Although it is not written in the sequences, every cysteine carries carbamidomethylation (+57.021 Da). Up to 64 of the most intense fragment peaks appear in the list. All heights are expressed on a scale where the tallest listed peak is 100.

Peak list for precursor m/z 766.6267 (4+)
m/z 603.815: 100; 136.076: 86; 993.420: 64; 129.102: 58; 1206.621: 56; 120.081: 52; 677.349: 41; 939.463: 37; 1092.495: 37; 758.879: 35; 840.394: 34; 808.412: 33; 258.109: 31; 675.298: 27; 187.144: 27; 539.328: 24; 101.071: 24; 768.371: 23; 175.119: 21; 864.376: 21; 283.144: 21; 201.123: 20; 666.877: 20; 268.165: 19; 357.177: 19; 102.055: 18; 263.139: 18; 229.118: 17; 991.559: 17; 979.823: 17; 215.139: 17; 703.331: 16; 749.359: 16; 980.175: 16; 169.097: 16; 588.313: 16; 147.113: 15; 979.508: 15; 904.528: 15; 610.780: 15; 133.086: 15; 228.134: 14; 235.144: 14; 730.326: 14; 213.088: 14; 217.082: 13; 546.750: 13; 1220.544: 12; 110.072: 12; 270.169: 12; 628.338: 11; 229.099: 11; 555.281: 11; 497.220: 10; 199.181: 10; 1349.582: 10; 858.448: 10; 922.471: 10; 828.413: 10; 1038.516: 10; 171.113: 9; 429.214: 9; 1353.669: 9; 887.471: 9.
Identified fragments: 603.815 y11++, 136.076 immonium Y, 993.420 b8, 1206.621 y11, 120.081 immonium F, 677.349 y12++, 939.463 y8, 1092.495 b9, 758.879 y13++, 840.394 y7, 808.412 y14++, 258.109 internal-QE, 675.298 b11++, 101.071 immonium Q, 175.119 y1, 864.376 b7, 201.123 internal-EV-CO, 268.165 internal-PAV, 357.177 internal-EVQ, 102.055 immonium E, 263.139 internal-VY, 229.118 internal-EV, 703.331 y6, 749.359 b6, 169.097 internal-PA, 588.313 y5, 610.780 b10++, 228.134 internal-VQ, 235.144 internal-VY-CO, 546.750 b9++, 1220.544 b10, 110.072 immonium H, 555.281 y10++, 497.220 b8++, 1349.582 b11, 922.471 y16++, 1038.516 y9, 171.113 internal-AV, 1353.669 y12
Match: NSDRLYDEVQEVVYFPAVVHDNLGER
ID confidence: confident, 99%
Other possibilities: none close
Elemental formula: C135H203N37O45 | Explained intensity: 71% | Species: Homo sapiens | Neutral mass: 3062.478 Da

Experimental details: The biological source of the sample is Homo sapiens. Digestion: trypsin. Fragmentation was carried out by HCD.